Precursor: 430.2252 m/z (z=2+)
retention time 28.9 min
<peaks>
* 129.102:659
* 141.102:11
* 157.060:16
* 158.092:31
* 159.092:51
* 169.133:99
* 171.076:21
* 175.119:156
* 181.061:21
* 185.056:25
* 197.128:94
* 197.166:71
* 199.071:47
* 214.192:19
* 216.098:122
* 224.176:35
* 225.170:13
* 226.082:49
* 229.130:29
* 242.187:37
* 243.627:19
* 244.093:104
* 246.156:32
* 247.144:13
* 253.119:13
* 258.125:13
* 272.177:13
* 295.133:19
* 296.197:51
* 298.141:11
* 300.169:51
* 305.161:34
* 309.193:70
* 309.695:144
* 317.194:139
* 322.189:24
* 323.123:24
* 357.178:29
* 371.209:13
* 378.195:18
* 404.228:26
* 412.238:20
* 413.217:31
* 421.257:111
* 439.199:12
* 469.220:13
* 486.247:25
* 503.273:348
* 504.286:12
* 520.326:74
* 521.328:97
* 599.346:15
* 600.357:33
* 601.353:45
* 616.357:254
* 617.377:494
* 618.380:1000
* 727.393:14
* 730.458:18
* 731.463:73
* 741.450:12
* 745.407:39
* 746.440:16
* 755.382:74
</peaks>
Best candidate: NELWAAR, probability 99%
Chemical formula: C38H58N12O11
Mass error: +1.2 ppm
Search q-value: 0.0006
Protein match: Probable D-lactate dehydrogenase, mitochondrial (Ldhd, Q7TNG8)
Taxon: Mus musculus
Neutral mass: 858.436 Da
Annotation: 158.09 [y1-NH3], 159.09 [imm(W)], 175.12 [y1], 216.10 [a2], 226.08 [b2-H2O], 229.13 [y2-NH3], 243.63 [y4-NH3(2+)], 244.09 [b2], 246.16 [y2], 300.17 [y3-NH3], 317.19 [y3], 357.18 [b3], 371.21 [LWA internal], 486.25 [y4-NH3], 503.27 [y4], 616.36 [y5], 727.39 [y6-H2O], 745.41 [y6]

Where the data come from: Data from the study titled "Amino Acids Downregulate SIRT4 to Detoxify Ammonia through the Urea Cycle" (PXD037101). organism=Mus musculus. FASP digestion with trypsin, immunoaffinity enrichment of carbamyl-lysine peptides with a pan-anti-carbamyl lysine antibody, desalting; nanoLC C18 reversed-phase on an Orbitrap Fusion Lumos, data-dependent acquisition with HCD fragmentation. Recorded for this sample: material: liver; extract: carbamyl-lysine peptide immunoenrichment. The peptides result from digestion with trypsin. Run on Orbitrap Fusion Lumos, fragmented with HCD.